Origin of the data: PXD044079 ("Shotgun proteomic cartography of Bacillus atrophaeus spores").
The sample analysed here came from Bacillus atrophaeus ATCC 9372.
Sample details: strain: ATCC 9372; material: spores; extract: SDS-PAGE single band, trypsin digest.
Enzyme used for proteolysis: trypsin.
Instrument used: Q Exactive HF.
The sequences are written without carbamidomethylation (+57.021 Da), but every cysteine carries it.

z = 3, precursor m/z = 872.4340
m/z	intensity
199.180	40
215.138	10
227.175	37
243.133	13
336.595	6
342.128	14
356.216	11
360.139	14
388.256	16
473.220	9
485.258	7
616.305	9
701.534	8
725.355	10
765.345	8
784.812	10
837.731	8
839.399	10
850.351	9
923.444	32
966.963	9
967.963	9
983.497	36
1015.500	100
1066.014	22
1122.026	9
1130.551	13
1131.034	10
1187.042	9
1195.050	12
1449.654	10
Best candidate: LLEETPSPALDSEIREQM(+15.99)GDAAVK
Estimated confidence: 90%
Modifications: oxidation on M18; Molecular formula: C110H183N29O42S; Mass error: +0.2 ppm; Bonds covered: 9 of 23; From protein: Biotin carboxylase (BATR1942_10485, A0ABN3ZAQ7); Residues: 238-261; Species: Bacillus atrophaeus; Order not fixed by the main ion series: P8-A9, L10-D11, S12-D20, A21-K24
Assigned peaks:
- 388.256: y4
- 725.355: y13++
- 839.399: y15++
- 923.444: y17++
- 966.963: y18++
- 1015.500: y19++
- 1066.014: y20++
- 1130.551: y21++
- 1195.050: y22++
- 227.175: b2
- 356.216: b3
- 485.258: b4
- 983.497: y19-CH4SO++
- 1122.026: y21-NH3++
- 199.180: a2
- 215.138: LE-CO internal
- 243.133: LE internal
- 342.128: EET-H2O internal
- 360.139: EET internal
- 473.220: LEET internal